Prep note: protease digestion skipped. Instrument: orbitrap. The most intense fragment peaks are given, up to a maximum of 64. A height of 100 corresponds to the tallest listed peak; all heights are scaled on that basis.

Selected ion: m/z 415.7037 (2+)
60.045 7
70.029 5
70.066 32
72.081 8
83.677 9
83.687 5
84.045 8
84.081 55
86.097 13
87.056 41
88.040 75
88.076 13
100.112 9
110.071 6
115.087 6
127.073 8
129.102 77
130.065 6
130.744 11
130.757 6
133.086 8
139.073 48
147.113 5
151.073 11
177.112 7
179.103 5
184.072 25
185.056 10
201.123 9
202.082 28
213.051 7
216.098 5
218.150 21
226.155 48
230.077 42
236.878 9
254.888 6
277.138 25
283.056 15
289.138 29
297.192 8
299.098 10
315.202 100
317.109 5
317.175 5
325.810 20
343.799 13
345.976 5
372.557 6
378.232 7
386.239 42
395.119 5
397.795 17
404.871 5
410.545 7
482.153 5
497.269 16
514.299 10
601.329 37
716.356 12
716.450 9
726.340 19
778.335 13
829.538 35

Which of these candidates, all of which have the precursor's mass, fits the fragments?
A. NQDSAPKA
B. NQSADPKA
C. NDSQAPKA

C
How many b and y ions does each candidate match? 4 for A, 3 for B and 8 for C.

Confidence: 99%
Assigned peaks: immonium S 60.045, immonium P 70.066, immonium Q-NH3 84.045, immonium K-NH3 84.081, a1 87.056, immonium D 88.040, y2-NH3 201.123, a2 202.082, b2-NH3 213.051, y2 218.150, b2 230.077, y3-H2O 297.192, b3-H2O 299.098, y3 315.202, b3 317.109, y4 386.239, y5-NH3 497.269, y5 514.299, y6 601.329, y7 716.356